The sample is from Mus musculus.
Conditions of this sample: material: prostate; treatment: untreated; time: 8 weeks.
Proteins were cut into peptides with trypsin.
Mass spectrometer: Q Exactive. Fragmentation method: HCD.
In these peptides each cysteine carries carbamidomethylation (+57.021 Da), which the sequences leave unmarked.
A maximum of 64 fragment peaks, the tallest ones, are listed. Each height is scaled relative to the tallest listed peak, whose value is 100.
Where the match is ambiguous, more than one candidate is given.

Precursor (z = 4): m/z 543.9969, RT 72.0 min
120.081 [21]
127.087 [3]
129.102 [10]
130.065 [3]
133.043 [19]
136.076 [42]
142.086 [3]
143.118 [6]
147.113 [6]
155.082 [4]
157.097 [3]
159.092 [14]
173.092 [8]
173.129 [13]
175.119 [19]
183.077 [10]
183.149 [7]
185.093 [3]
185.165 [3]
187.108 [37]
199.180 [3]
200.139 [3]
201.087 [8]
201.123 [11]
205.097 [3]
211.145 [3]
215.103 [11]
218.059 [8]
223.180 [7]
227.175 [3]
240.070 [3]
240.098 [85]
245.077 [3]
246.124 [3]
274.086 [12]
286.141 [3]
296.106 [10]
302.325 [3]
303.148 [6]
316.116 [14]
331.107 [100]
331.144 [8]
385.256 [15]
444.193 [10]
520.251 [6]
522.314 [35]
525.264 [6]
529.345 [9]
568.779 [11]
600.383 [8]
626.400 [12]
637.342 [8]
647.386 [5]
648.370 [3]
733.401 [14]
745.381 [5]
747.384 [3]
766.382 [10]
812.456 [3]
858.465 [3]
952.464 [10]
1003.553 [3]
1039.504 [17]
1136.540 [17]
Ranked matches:
- DVAEDLACYPSWEDHPLR - 99%
Molecular formula: C95H137N25O32S; Calculated mass: 2171.9582 Da; Error: +0.1 ppm; Explained intensity: 38%; Bonds covered: 10 of 17; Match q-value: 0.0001; Protein match: TRPM8 channel-associated factor 2 (Tcaf2, Q921K8); Position in protein: 896-913; Species: Mus musculus; Precursor neutral mass: 2171.958 Da; Order taken from the database: D1-V2, E4-Y9, P16-L17
Peak assignments:
120.081 [21] "none"
127.087 [3] "none"
129.102 [10] "none"
130.065 [3] "none"
133.043 [19] "immonium C(cam)"
136.076 [42] "immonium Y"
142.086 [3] "none"
143.118 [6] "none"
147.113 [6] "none"
155.082 [4] "none"
157.097 [3] "none"
159.092 [14] "immonium W"
173.092 [8] "none"
173.129 [13] "none"
175.119 [19] "y(1)"
183.077 [10] "none"
183.149 [7] "none"
185.093 [3] "none"
185.165 [3] "none"
187.108 [37] "a(2)"
199.180 [3] "none"
200.139 [3] "none"
201.087 [8] "none"
201.123 [11] "none"
205.097 [3] "none"
211.145 [3] "none"
215.103 [11] "b(2)"
218.059 [8] "none"
223.180 [7] "none"
227.175 [3] "none"
240.070 [3] "none"
240.098 [85] "none"
245.077 [3] "none"
246.124 [3] "none"
274.086 [12] "none"
286.141 [3] "b(3)"
296.106 [10] "none"
302.325 [3] "none"
303.148 [6] "none"
316.116 [14] "int AED"
331.107 [100] "none"
331.144 [8] "none"
385.256 [15] "y(3)"
444.193 [10] "none"
520.251 [6] "y(8)^2+"
522.314 [35] "y(4)"
525.264 [6] "none"
529.345 [9] "none"
568.779 [11] "y(9)^2+"
600.383 [8] "none"
626.400 [12] "none"
637.342 [8] "y(5)"
647.386 [5] "none"
648.370 [3] "none"
733.401 [14] "none"
745.381 [5] "none"
747.384 [3] "none"
766.382 [10] "y(6)"
812.456 [3] "none"
858.465 [3] "none"
952.464 [10] "y(7)"
1003.553 [3] "none"
1039.504 [17] "y(8)"
1136.540 [17] "y(9)"